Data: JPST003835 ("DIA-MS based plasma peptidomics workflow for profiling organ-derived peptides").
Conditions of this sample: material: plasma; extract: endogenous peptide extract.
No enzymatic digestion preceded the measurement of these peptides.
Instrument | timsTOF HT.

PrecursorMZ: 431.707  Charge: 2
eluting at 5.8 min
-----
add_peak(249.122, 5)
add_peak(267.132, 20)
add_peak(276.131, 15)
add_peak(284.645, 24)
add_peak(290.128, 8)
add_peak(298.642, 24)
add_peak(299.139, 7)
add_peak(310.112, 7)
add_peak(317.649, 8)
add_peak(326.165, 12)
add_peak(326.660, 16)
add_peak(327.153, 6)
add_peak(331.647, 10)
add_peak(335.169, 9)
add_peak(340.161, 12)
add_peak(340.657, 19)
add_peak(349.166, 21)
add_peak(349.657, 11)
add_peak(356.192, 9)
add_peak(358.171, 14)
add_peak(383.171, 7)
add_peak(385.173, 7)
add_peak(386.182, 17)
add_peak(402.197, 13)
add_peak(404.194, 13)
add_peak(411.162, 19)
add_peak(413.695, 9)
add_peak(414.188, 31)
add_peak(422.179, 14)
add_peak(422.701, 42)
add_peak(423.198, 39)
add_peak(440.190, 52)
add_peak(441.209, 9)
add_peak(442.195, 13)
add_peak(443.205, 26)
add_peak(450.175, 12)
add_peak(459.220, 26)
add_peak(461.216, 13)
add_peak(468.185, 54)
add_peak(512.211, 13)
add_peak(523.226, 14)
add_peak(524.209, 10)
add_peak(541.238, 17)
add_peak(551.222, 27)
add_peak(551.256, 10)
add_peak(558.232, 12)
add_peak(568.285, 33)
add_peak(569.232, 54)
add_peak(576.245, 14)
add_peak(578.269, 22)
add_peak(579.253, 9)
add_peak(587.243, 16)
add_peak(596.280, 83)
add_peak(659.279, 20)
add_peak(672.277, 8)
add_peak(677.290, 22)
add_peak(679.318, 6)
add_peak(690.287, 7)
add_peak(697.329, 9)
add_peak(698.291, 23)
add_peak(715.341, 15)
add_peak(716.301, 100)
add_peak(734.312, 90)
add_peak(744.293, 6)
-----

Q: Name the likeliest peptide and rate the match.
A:
* KGTDGHTF | 99%

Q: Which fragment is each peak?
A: 249.12 (y2-H2O), 267.13 (y2), 290.13 (b6-NH3^2), 298.64 (b6^2), 340.16 (b7-H2O^2), 340.66 (b7-NH3^2), 349.17 (b7^2), 385.17 (b4-NH3), 386.18 (y3-H2O), 402.20 (b4), 404.19 (y3), 411.16 (internal TDGH), 422.70 (parent-H2O^2), 423.20 (parent-NH3^2), 441.21 (b5-H2O), 442.20 (b5-NH3), 443.21 (y4-H2O), 459.22 (b5), 461.22 (y4), 558.23 (y5-H2O), 568.29 (a6), 576.25 (y5), 578.27 (b6-H2O), 579.25 (b6-NH3), 596.28 (b6), 659.28 (y6-H2O), 677.29 (y6), 679.32 (b7-H2O), 697.33 (b7), 716.30 (y7-H2O), 734.31 (y7)